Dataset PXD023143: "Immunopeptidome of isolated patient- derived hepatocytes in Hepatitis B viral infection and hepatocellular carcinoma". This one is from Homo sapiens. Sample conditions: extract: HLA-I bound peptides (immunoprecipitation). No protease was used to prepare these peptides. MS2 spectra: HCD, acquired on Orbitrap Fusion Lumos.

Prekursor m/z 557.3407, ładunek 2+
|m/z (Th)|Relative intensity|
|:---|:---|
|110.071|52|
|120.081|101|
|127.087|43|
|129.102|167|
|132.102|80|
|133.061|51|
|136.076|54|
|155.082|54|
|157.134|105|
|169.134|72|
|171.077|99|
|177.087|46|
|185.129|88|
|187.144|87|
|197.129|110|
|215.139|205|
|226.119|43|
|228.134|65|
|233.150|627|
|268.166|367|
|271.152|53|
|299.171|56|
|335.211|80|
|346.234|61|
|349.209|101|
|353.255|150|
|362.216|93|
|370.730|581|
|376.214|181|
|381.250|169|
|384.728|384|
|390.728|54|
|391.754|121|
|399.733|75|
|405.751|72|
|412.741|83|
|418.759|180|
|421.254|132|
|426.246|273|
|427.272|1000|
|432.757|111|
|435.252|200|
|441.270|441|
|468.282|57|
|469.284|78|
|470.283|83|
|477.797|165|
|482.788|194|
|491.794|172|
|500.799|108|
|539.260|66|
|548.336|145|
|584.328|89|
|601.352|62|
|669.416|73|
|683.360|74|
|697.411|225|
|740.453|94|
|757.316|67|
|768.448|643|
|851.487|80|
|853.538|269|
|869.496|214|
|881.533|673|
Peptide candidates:
* NRAKNLAITL 0.99
Elemental formula: C48H88N16O14
Precursor error: +0.2 ppm
Matched intensity: 48%
Bonds covered: 7 of 9
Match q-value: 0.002
Measured neutral mass: 1112.667 Da
Order taken from the database: N1-R2, A3-K4
Matched peaks: y1 (132.102); int LA-CO (157.134); int LA (185.129); y2-H2O (215.139); int NL (228.134); y2 (233.150); b2 (271.152); int NLA (299.171); y3 (346.234); b6++ (349.209); b7-NH3++ (376.214); b7++ (384.728); b8-NH3++ (432.757); b8++ (441.270); b4 (470.283); b9-H2O++ (482.788); b9++ (491.794); p-H2O++ (548.336); b5 (584.328); a6 (669.416); b6 (697.411); a7 (740.453); b7 (768.448); a8 (853.538); b8 (881.533)